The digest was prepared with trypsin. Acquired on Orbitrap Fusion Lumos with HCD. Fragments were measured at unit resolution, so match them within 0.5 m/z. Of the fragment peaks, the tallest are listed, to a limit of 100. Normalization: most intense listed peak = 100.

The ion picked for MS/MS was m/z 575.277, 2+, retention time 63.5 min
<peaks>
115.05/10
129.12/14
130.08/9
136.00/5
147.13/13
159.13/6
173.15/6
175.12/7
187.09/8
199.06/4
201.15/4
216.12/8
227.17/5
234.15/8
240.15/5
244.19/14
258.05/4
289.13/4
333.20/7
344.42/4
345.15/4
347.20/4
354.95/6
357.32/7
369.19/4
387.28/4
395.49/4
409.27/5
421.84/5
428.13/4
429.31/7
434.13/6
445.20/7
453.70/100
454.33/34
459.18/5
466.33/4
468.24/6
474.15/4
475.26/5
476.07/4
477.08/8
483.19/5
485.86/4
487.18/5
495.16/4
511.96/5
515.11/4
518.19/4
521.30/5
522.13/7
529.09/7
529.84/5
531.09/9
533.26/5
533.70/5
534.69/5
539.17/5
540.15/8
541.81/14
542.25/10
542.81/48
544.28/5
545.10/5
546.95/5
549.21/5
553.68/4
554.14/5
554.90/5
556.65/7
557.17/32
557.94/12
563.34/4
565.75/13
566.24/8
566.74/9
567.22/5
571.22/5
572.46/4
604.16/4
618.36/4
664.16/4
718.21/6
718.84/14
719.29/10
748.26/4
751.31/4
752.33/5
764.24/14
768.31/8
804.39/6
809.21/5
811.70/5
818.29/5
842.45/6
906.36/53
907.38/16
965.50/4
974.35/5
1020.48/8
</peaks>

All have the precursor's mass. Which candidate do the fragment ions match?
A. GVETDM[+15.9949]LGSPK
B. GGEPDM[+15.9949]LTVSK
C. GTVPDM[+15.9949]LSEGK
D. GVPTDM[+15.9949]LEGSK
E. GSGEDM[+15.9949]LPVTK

The answer is B. Matches among the b and y ions: 5 for A, 12 for B, 7 for C, 5 for D and 4 for E.

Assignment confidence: confident, 99%
Annotation: 115.05 is b2+, 129.12 is y1-H2O+, 147.13 is y1+, 216.12 is a3+, 234.15 is y2+, 244.19 is b3+, 333.20 is y3+, 453.70 is y8++, 906.36 is y8+, 907.38 is y8+ 13C